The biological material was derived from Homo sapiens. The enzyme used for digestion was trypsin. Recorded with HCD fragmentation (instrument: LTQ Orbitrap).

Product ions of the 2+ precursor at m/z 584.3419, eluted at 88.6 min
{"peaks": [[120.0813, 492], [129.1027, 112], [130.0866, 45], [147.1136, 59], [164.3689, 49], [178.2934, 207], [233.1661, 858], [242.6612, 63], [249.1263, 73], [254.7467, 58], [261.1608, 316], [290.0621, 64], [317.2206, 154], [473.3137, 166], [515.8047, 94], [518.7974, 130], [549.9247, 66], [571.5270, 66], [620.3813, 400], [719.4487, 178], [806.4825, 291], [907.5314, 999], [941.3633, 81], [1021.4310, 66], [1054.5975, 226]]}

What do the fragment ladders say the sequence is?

The precursor appears at m/z 584.3419 with charge 2+; its neutral mass is 1166.669 Da.

The y series is read from the C-terminus and starts from water plus a proton (19.018):
y1 147.1136: +128.0958 = K
y3 317.2206: +170.1070 = maybe A + V, or G + L/I; order not shown
y? 473.3137: +156.0931 = maybe R, or G + V; order not shown
y? 620.3813: +147.0676 = F
y? 719.4487: +99.0674 = V
y? 806.4825: +87.0338 = S
y? 907.5314: +101.0489 = T
y? 1054.5975: +147.0661 = F
Delta mass, final y ion to intact peptide (MH+): 113.08 = L/I

So far the sequence reads LFTSVF[156.0931][170.1070]K, with masses in place of the unread parts. L = Leu or Ile.

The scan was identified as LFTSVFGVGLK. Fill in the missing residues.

156.0931 = GV (calculated 156.090)
170.1070 = GL (calculated 170.106)
Peptide mass: 1166.670 Da (calculated).

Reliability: 99%
Assigned peaks: 147.1136 y1 +K, 317.2206 y3 +GL, 473.3137 y5 +GV, 620.3813 y6 +F, 719.4487 y7 +V, 806.4825 y8 +S, 907.5314 y9 +T, 1054.5975 y10 +F, 261.1608 b2 +LF, 129.1027 y1-H2O, 130.0866 y1-NH3, 518.7974 y10-H2O 2+, 233.1661 a2, 249.1263 internal FT, 120.0813 F immonium